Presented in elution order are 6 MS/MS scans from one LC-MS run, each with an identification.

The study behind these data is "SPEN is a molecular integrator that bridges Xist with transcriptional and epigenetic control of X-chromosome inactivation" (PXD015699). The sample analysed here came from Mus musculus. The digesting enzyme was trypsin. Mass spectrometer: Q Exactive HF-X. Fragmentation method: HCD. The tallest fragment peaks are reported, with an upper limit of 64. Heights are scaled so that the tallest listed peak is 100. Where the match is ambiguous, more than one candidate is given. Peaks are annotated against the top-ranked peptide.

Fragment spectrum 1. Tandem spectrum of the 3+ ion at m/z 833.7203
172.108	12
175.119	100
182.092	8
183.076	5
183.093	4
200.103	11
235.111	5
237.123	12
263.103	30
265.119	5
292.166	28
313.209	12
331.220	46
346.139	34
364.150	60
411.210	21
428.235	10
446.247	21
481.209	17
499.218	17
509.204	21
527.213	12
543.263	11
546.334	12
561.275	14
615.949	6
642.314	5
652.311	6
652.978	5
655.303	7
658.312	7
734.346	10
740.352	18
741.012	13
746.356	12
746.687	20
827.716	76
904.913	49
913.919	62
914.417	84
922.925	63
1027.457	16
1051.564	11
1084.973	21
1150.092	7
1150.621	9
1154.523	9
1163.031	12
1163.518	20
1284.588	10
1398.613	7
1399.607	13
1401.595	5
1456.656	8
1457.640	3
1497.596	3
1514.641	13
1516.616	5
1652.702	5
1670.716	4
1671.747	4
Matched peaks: 175.12 -> y1, 914.42 -> y15-NH3²⁺, 827.72 -> precursor-H2O³⁺, 922.93 -> y15²⁺, 913.92 -> y15-H2O²⁺, 364.15 -> b3, 331.22 -> y2, 346.14 -> b3-H2O, 263.10 -> b2, 292.17 -> int. YK, 446.25 -> y3, 1084.97 -> b18²⁺, 509.20 -> b4-H2O, 746.69 -> y18³⁺ isotope, 499.22 -> a4, 1027.46 -> b17²⁺, 561.28 -> y4, 237.12 -> int. TY-CO, 1163.03 -> b19²⁺, 527.21 -> b4, 746.36 -> y18³⁺, 313.21 -> y2-H2O, 543.26 -> y4-H2O, 734.35 -> b6-H2O, 428.24 -> y3-H2O, 1456.66 -> b11, 655.30 -> b5, 265.12 -> int. TY
Matches:
- FDTYKPHQEYFPGRGDDDRR 90%
Modified residues: none
Bonds covered: 9 of 19
Order not shown by the fragments: F1-D2, P6-F11, P12-D16

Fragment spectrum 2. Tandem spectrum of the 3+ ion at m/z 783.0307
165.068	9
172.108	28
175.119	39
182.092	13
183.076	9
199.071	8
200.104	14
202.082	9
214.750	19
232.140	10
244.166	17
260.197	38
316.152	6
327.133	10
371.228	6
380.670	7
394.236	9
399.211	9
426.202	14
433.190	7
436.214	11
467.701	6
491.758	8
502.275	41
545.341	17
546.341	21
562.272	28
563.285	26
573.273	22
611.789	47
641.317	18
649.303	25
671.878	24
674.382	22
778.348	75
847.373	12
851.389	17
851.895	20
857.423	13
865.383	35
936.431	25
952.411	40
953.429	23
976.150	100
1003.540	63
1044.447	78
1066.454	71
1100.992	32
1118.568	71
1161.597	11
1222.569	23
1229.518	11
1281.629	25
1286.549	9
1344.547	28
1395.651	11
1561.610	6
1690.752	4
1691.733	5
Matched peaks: 1044.45 -> b17²⁺, 778.35 -> b6, 1066.45 -> b9, 1118.57 -> y9, 1003.54 -> y8, 502.28 -> y8²⁺, 952.41 -> b8, 260.20 -> y2, 865.38 -> b7, 1100.99 -> b18²⁺, 562.27 -> b4, 1344.55 -> b11, 1281.63 -> y10, 649.30 -> b5, 674.38 -> y5, 641.32 -> y10²⁺, 545.34 -> y4, 847.37 -> b7-H2O, 1229.52 -> b10, 202.08 -> int. SN, 399.21 -> b3, 394.24 -> y6²⁺, 380.67 -> b6-H2O²⁺, 433.19 -> b7²⁺, 316.15 -> b5-H2O²⁺, 371.23 -> y3-H2O, 467.70 -> b8-H2O²⁺
Matches:
- RQNYSESSNYDSELEREIK 99%
Modified residues: none
Bonds covered: 14 of 18
Order not shown by the fragments: R1-N3, S12-E13, R16-E17

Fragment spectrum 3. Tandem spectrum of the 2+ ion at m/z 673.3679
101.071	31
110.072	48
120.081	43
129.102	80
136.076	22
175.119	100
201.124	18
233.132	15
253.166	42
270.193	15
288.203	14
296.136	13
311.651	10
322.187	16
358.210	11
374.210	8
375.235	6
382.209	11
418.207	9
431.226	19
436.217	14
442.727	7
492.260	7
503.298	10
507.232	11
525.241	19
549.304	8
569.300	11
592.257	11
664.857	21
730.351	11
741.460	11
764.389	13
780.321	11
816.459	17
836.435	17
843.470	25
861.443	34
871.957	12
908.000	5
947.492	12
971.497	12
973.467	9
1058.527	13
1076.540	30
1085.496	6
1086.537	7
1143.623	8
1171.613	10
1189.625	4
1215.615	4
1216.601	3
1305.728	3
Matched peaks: 175.12 -> y1, 253.17 -> b2-NH3, 101.07 -> Q immonium, 1076.54 -> y9, 664.86 -> precursor-NH3²⁺, 816.46 -> y7, 270.19 -> b2, 288.20 -> y2, 1058.53 -> b9, 947.49 -> y8, 971.50 -> b8, 382.21 -> b3-NH3, 730.35 -> b6, 358.21 -> y3-NH3, 1171.61 -> b10, 503.30 -> y4, 1143.62 -> a10, 375.24 -> y3, 1215.62 -> y10-NH3
Matches:
- LREMEALQSLR 99%
Modified residues: none
Bonds covered: 8 of 10
Order not shown by the fragments: L1-R2, E5-A6
Further peaks fit a co-eluting peptide: SAHGTAPVNIAGSRTPAGLAPTNLSSSR [z=4] - 296.14 -> b3, 436.22 -> y4, 525.24 -> b6, 764.39 -> y7, 861.44 -> y8

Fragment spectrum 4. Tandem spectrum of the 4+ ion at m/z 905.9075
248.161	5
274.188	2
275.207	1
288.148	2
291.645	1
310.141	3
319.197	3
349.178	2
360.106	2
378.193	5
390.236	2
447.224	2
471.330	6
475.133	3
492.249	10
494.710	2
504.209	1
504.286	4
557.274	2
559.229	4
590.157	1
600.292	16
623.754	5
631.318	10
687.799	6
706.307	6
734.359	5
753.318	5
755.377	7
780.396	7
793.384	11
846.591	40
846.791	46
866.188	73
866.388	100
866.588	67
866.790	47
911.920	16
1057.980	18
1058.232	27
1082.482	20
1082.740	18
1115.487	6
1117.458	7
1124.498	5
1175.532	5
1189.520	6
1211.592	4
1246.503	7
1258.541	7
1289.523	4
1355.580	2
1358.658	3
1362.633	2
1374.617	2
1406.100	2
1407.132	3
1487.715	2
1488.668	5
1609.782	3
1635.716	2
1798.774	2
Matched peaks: 1057.98 -> y20-H2O²⁺, 600.29 -> b5, 911.92 -> y18²⁺, 1115.49 -> y21-H2O²⁺, 706.31 -> y7, 1488.67 -> b13, 1175.53 -> y12, 1124.50 -> y21²⁺, 1289.52 -> y24-NH3²⁺, 349.18 -> b6²⁺, 1355.58 -> y25²⁺, 447.22 -> y4, 1635.72 -> b14, 1406.10 -> y26²⁺, 288.15 -> b2, 557.27 -> b10²⁺, 1798.77 -> b15, 291.65 -> b5-H2O²⁺
Matches:
- RMPSQPLTDSMEDFYPNKNHGPDSGIGSDNGEK 90%
Modified residues: none
Bonds covered: 13 of 32
Order not shown by the fragments: R1-M2, P3-Q5, D9-S10, M11-E12, P16-G21, P22-I26, G27-D29, N30-K33

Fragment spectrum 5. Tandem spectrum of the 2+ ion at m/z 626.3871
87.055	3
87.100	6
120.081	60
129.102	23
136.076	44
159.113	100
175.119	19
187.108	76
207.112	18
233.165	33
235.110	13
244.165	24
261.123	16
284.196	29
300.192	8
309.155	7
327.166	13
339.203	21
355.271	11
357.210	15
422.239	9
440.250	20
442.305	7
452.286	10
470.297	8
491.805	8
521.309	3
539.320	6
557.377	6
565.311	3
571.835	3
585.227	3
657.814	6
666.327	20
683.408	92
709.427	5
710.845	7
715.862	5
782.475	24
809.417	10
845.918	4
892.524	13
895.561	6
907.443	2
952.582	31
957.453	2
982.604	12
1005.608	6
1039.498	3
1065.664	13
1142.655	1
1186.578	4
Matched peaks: 159.11 -> a2, 683.41 -> y6, 187.11 -> b2, 952.58 -> y9, 284.20 -> int. LGL, 244.17 -> y2, 782.48 -> y7, 129.10 -> y1-H2O, 339.20 -> b4-H2O, 440.25 -> int. PQTL, 357.21 -> b4, 1065.66 -> y10, 327.17 -> int. PQT, 452.29 -> b5-H2O, 300.19 -> b3, 470.30 -> b5, 309.16 -> int. PQT-H2O, 442.31 -> a5, 895.56 -> y8
Matches:
- SVLGLVPQTLPK 99%
Modified residues: none
Bonds covered: 6 of 11
Order not shown by the fragments: S1-V2, P7-L10, P11-K12

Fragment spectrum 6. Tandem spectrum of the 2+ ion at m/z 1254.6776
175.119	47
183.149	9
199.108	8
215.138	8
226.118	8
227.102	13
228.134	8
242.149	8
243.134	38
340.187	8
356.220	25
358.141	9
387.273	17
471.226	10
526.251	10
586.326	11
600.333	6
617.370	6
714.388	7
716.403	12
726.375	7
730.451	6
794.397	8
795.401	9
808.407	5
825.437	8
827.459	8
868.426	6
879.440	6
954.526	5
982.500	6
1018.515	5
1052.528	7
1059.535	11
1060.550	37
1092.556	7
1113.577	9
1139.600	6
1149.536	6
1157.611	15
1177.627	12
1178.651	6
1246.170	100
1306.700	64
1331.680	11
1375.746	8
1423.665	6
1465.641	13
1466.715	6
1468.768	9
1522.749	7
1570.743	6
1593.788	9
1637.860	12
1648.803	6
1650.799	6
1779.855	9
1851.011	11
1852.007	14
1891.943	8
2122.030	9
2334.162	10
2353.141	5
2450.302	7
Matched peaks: 1246.17 -> precursor-NH3²⁺, 1306.70 -> y11, 175.12 -> y1, 387.27 -> y3, 1177.63 -> y10, 1331.68 -> b11, 2334.16 -> b20, 2122.03 -> b18, 1593.79 -> b13, 827.46 -> y7-NH3, 1891.94 -> y16, 1522.75 -> y13, 1052.53 -> b18-H2O²⁺, 617.37 -> b5, 1650.80 -> y14, 600.33 -> y5-NH3, 730.45 -> b6
Matches:
- RLAYLLQQTDEYVANLTELVR 90%
Modified residues: none
Bonds covered: 9 of 20
Order not shown by the fragments: R1-L5, T9-D10, Y12-V13, A14-E18, L19-V20